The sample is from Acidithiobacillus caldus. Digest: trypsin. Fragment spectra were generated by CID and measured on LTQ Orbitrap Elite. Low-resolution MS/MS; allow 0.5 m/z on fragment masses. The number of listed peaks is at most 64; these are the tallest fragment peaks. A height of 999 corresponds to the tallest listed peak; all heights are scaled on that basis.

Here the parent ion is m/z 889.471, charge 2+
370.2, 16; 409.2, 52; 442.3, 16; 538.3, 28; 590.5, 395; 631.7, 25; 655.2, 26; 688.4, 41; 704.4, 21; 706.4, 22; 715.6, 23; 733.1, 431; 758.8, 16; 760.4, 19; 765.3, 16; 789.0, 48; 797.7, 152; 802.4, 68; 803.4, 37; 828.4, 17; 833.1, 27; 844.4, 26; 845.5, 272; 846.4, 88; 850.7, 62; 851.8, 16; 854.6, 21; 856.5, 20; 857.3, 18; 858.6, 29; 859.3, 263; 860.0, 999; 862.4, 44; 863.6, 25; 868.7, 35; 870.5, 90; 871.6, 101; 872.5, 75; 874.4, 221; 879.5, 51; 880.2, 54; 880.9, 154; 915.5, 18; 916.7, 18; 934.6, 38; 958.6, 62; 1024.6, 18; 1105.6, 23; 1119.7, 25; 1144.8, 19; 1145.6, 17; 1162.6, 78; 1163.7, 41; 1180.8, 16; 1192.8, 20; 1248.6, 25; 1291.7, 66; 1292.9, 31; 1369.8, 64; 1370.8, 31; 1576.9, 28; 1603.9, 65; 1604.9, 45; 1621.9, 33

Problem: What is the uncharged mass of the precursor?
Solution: The value is 1776.927 Da, the product of (m/z − 1.00728) and 2.

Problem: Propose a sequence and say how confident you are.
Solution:
- LAEGVEGFLPAREYAR, 99%

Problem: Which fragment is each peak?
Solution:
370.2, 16 [?]; 409.2, 52 [y3]; 442.3, 16 [?]; 538.3, 28 [y4]; 590.5, 395 [y10++]; 631.7, 25 [?]; 655.2, 26 [?]; 688.4, 41 [?]; 704.4, 21 [y12++]; 706.4, 22 [?]; 715.6, 23 [?]; 733.1, 431 [y13++]; 758.8, 16 [?]; 760.4, 19 [?]; 765.3, 16 [y6]; 789.0, 48 [?]; 797.7, 152 [y14++]; 802.4, 68 [?]; 803.4, 37 [?]; 828.4, 17 [?]; 833.1, 27 [y15++]; 844.4, 26 [y7-H2O]; 845.5, 272 [y7-NH3]; 846.4, 88 [y7-NH3 M+1]; 850.7, 62 [?]; 851.8, 16 [?]; 854.6, 21 [?]; 856.5, 20 [?]; 857.3, 18 [?]; 858.6, 29 [?]; 859.3, 263 [?]; 860.0, 999 [?]; 862.4, 44 [y7]; 863.6, 25 [y7 M+1]; 868.7, 35 [?]; 870.5, 90 [?]; 871.6, 101 [?]; 872.5, 75 [?]; 874.4, 221 [?]; 879.5, 51 [?]; 880.2, 54 [?]; 880.9, 154 [?]; 915.5, 18 [?]; 916.7, 18 [?]; 934.6, 38 [?]; 958.6, 62 [y8-NH3]; 1024.6, 18 [?]; 1105.6, 23 [y9-NH3]; 1119.7, 25 [?]; 1144.8, 19 [?]; 1145.6, 17 [?]; 1162.6, 78 [y10-NH3]; 1163.7, 41 [y10-NH3 M+1]; 1180.8, 16 [?]; 1192.8, 20 [?]; 1248.6, 25 [?]; 1291.7, 66 [y11-NH3]; 1292.9, 31 [?]; 1369.8, 64 [b13]; 1370.8, 31 [b13 M+1]; 1576.9, 28 [y14-NH3]; 1603.9, 65 [b15]; 1604.9, 45 [b15 M+1]; 1621.9, 33 [?]

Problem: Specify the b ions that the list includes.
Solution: b13 and b15.